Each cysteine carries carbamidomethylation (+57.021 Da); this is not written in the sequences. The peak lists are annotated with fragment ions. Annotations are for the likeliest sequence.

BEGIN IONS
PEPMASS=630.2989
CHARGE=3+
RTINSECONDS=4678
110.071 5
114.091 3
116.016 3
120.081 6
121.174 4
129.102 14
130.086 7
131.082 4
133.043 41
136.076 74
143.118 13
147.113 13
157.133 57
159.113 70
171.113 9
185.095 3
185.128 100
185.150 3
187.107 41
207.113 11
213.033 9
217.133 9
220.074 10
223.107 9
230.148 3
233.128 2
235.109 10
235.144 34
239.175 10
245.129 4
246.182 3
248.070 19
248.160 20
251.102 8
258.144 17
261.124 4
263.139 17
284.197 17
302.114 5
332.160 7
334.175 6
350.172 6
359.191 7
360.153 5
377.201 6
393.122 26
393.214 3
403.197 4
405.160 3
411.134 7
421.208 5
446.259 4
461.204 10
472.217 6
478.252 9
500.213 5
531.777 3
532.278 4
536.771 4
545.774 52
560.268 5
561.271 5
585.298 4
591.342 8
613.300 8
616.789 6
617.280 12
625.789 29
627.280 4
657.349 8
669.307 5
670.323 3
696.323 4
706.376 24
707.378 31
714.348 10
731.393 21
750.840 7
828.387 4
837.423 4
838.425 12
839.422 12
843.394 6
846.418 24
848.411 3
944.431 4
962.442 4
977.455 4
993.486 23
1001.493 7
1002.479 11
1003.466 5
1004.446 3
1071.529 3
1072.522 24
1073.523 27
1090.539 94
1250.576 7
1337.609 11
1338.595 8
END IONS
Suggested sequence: unknown
Observed mass: 1887.875 Da

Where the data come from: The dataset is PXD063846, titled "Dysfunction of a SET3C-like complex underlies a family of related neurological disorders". organism=Mus musculus. Sample details: strain: Flp-In T-REx 293; material: cells; genotype: TBLR1 knockout; treatment: bait: wild-type TBLR1-mCherry. Enzyme: trypsin. Fragmentation type: HCD.